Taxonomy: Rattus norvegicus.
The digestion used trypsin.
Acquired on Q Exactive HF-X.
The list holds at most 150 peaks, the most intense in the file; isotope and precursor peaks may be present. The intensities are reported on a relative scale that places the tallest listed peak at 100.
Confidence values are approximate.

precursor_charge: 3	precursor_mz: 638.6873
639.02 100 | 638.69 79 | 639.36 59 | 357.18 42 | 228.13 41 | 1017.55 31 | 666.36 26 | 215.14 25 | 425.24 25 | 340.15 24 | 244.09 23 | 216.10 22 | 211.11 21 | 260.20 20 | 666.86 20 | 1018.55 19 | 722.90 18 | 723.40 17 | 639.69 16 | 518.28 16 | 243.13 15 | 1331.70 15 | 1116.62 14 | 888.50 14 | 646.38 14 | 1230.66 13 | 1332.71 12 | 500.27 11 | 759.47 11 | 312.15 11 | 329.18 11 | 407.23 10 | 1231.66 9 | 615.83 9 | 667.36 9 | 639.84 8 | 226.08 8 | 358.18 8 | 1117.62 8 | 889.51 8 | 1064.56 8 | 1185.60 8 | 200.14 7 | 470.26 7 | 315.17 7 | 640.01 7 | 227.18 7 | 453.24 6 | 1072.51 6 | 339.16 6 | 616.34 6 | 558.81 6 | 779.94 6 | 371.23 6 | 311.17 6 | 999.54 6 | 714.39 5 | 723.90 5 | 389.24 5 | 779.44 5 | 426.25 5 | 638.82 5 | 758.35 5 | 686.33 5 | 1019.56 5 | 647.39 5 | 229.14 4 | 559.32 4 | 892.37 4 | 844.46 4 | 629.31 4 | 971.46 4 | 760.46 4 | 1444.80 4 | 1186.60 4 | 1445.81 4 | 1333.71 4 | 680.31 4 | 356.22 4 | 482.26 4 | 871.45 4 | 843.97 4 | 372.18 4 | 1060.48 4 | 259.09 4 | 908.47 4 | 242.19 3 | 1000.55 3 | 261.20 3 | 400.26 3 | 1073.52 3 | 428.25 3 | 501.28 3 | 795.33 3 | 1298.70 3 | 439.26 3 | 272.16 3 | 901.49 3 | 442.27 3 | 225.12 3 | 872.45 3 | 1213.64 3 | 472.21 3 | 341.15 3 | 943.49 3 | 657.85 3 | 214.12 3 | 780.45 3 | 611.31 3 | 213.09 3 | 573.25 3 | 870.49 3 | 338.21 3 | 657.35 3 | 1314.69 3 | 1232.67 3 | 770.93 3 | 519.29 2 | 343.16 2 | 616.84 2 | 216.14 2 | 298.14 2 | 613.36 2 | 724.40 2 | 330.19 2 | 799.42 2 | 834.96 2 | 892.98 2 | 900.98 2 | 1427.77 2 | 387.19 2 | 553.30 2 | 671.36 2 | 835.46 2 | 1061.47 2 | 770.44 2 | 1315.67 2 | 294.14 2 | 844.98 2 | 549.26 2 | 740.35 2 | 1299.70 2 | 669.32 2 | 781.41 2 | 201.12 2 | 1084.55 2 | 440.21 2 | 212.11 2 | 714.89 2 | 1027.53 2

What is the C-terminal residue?
K (lysine).

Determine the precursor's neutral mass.
M = (m/z − 1.00728) × 3 = 1913.040 Da.

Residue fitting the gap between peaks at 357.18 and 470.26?
The difference is 113.08, which corresponds to leucine or isoleucine (L/I), residue mass 113.08.

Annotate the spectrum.
260.20 (y2) | 389.24 (y3) | 518.28 (y4) | 646.38 (y5) | 759.47 (y6) | 888.50 (y7) | 1017.55 (y8) | 1116.62 (y9) | 558.81 (y9^2+) | 1230.66 (y10) | 615.83 (y10^2+) | 1331.70 (y11) | 666.36 (y11^2+) | 1444.80 (y12) | 722.90 (y12^2+) | 779.44 (y13^2+) | 843.97 (y14^2+) | 900.98 (y15^2+) | 228.13 (b2) | 357.18 (b3) | 470.26 (b4) | 371.23 (y3-18) | 500.27 (y4-18) | 870.49 (y7-18) | 999.54 (y8-18) | 1213.64 (y10-17) | 1314.69 (y11-17) | 657.35 (y11-18^2+) | 657.85 (y11-17^2+) | 1427.77 (y12-17) | 714.39 (y12-17^2+) | 770.44 (y13-18^2+) | 770.93 (y13-17^2+) | 834.96 (y14-18^2+) | 211.11 (b2-17) | 339.16 (b3-18) | 340.15 (b3-17) | 453.24 (b4-17) | 781.41 (b7-17) | 200.14 (a2) | 329.18 (a3) | 442.27 (a4) | 638.69 (parent^3+) | 214.12 (int(NV)) | 215.14 (int(LT)) | 216.10 (int(TN)) | 338.21 (int(ELL-18)) | 343.16 (int(NVE)) | 356.22 (int(ELL)) | 372.18 (int(EEL)) | 387.19 (int(KEE)) | 428.25 (int(LTNV)) | 341.15 (b3-17 13C) | 358.18 (b3 13C) | 639.02 (parent^3+ 13C) | 639.36 (parent^3+ 13C2) | 639.69 (parent^3+ 13C3) | 666.86 (y11^2+ 13C) | 667.36 (y11^2+ 13C2) | 714.89 (y12-17^2+ 13C) | 723.40 (y12^2+ 13C) | 723.90 (y12^2+ 13C2) | 724.40 (y12^2+ 13C3) | 779.94 (y13^2+ 13C) | 835.46 (y14-18^2+ 13C) | 889.51 (y7 13C) | 1000.55 (y8-18 13C) | 1018.55 (y8 13C) | 1019.56 (y8 13C2) | 1117.62 (y9 13C) | 1231.66 (y10 13C) | 1232.67 (y10 13C2) | 1332.71 (y11 13C) | 1333.71 (y11 13C2) | 1445.81 (y12 13C)

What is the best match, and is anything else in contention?
LNELLTNVEELKEEIK
Chance of being right: 99%